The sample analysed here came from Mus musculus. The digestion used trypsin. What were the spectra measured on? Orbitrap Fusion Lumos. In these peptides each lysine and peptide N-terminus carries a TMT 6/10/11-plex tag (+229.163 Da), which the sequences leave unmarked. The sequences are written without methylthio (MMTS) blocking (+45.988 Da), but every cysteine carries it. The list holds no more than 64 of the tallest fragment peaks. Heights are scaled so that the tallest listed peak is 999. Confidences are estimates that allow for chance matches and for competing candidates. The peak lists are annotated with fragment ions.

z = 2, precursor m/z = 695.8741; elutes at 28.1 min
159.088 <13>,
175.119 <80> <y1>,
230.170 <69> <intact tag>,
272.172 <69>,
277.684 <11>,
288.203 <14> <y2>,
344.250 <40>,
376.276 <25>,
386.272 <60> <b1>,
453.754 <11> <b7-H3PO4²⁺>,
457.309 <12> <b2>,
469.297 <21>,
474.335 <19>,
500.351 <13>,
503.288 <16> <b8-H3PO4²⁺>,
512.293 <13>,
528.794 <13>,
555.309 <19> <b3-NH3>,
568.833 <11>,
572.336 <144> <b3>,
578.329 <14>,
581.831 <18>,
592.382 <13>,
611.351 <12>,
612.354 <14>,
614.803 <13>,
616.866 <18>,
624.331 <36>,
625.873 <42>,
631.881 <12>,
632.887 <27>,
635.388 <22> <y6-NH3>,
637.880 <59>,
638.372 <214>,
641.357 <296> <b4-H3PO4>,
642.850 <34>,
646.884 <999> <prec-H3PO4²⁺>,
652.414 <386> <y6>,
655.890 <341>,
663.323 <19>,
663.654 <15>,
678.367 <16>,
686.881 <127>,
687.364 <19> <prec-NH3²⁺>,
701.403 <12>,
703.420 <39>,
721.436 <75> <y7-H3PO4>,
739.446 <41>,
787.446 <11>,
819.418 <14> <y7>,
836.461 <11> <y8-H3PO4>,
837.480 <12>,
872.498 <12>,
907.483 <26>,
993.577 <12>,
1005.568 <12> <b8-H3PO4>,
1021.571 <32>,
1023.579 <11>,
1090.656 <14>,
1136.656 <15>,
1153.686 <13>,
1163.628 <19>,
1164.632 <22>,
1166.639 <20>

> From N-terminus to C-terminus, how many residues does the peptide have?
Length: 10 residues.

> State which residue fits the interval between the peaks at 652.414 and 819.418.
A difference of 167.004 is observed; it matches serine (S) with phosphorylation, residue mass 166.998.

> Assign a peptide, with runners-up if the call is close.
{"RADS[Phospho]PPAVIR": "high"}